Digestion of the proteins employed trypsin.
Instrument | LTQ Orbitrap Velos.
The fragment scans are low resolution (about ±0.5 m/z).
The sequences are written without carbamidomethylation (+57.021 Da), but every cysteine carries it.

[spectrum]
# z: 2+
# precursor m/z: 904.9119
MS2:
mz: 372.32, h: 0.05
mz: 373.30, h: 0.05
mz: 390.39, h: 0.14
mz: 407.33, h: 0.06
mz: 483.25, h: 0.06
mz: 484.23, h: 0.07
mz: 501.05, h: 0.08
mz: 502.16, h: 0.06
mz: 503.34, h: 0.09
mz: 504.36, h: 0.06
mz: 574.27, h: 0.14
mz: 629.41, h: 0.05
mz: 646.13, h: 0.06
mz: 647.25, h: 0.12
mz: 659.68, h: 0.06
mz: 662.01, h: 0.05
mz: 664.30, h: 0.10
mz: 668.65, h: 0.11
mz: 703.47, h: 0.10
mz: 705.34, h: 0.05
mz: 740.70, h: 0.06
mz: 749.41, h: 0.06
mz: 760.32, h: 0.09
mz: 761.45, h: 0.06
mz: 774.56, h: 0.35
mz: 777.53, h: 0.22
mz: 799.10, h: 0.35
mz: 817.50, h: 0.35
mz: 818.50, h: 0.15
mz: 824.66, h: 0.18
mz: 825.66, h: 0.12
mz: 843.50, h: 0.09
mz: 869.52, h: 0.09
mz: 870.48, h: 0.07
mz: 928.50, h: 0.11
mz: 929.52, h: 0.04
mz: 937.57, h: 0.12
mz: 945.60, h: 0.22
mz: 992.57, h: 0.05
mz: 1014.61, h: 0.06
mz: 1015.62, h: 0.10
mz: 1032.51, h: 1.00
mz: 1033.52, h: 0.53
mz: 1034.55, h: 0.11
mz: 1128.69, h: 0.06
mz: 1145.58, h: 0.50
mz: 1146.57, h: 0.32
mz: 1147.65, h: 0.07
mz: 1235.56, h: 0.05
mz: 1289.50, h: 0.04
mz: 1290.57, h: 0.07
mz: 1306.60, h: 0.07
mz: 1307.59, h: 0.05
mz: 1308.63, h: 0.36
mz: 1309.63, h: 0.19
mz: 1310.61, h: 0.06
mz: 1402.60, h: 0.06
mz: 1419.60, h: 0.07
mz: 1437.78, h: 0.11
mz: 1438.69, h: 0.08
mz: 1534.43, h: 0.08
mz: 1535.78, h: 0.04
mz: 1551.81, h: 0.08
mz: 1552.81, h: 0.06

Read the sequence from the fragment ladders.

Precursor m/z 904.9119 at 2+ works out to 1807.809 Da neutral mass.

y ions read from the C-terminal end; the starting point is water plus a proton (19.018):
y(n) 390.39: +371.37 = a gap, left open
y(n) 503.34: +112.95 = L/I
y(n) 574.27: +70.93 = A
y(n) 703.47: +129.20 = E
y(n) 817.50: +114.03 = N
y(n) 945.60: +128.10 = K/Q
y(n) 1032.51: +86.91 = S
y(n) 1145.58: +113.07 = L/I
y(n) 1308.63: +163.05 = Y
y(n) 1437.78: +129.15 = E
y(n) 1551.81: +114.03 = N
Step from the final y ion to the whole peptide (MH+): 257.01 = a gap consistent with A + W, or C(+57.02) + P, or E + K/Q, or R + T

b ladder, read from the N-terminal end, beginning with a proton (1.007):
b(n) 664.30: +663.29 = a gap, left open
b(n) 777.53: +113.23 = L/I
b(n) 992.57: +215.04 = a gap consistent with K/Q + S, or N + T
b(n) 1235.56: +242.99 = a gap consistent with D + K/Q, or E + N, or G + W, or R + S
b(n) 1306.60: +71.04 = A

What the steps support is [gap 257.01]NEYLS(K/Q)NEAL[gap 371.37]; they leave the rest open. Each L may be isoleucine.

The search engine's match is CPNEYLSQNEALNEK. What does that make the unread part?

257.01 = C(cam)P (calculated 257.083)
371.37 = NEK (calculated 371.180)
Calculated mass 1807.805 Da; observed 1807.809 Da.

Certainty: 99%
Fragment matches: y9 1032.51 | y9 isotope 1033.52 | y10 1145.58 | y11 1308.63 | y7 817.50 | y10 isotope 1146.57 | y8 945.60 | b6 777.53 | y11 isotope 1309.63 | y7 isotope 818.50 | y3 390.39 | y5 574.27 | b5-NH3 647.25 | y8-NH3 928.50 | y12 1437.78 | y9-NH3 1015.62 | y6 703.47 | b5 664.30 | b6-NH3 760.32 | y4 503.34 | y12 isotope 1438.69 | y13 1551.81 | b4-NH3 484.23 | b11 1306.60 | y11-H2O 1290.57 | b12-NH3 1402.60 | y13 isotope 1552.81 | a6 749.41 | y10-NH3 1128.69 | b4-H2O 483.25 | y9-H2O 1014.61 | b8 992.57 | y3-NH3 373.30 | b11 isotope 1307.59 | b10 1235.56 | b11-NH3 1289.50 | y8-NH3 isotope 929.52